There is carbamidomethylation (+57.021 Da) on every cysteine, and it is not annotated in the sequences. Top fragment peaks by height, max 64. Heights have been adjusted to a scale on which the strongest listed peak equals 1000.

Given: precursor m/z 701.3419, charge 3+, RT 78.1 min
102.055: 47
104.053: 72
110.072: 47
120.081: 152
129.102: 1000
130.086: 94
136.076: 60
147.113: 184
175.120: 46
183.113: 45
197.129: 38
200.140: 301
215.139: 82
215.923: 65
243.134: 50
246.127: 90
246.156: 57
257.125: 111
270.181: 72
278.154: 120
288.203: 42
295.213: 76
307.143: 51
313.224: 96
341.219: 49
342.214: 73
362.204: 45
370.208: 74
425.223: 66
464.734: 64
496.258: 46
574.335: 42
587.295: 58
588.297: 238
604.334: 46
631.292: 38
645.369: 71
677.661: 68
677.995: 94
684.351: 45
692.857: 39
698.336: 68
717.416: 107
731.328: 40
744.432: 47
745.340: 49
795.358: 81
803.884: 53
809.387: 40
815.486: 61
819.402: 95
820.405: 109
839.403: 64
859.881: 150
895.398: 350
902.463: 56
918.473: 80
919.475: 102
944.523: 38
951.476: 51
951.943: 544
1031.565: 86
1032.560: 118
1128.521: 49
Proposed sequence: AKLAEQAERYEDMAAFMK (prob. 99%)
Mods: none; Elemental formula: C91H144N24O29S2; Calculated mass: 2100.9972 Da; Precursor mass error: +3.1 ppm; Bonds covered: 12 of 17; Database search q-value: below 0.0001; Protein: 14-3-3 protein sigma (Sfn, O70456); Order not shown by the fragments: A7-E8, R9-D12, M13-A14
What each peak is: imm E 102.055, imm M 104.053, imm F 120.081, y1-H2O 129.102, y1-NH3 130.086, imm Y 136.076, y1 147.113, b2-NH3 183.113, b2 200.140, y2 278.154, b3-H2O 295.213, b3 313.224, y3 425.223, y4 496.258, y10^2 631.292, y17^3 677.661, y17^3 M+1 677.995, y6 698.336, y12^2 731.328, y13^2 795.358, b14^2 803.884, b15^2 839.403, y14^2 859.881, y15^2 895.398, y16^2 951.943

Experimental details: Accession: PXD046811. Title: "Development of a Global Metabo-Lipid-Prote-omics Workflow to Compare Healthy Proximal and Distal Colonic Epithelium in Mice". In terms of species, the sample is from Mus musculus. Experimental condition: genotype: wild type; health: healthy. Cleaved with trypsin. Acquisition: HCD on Q Exactive HF-X.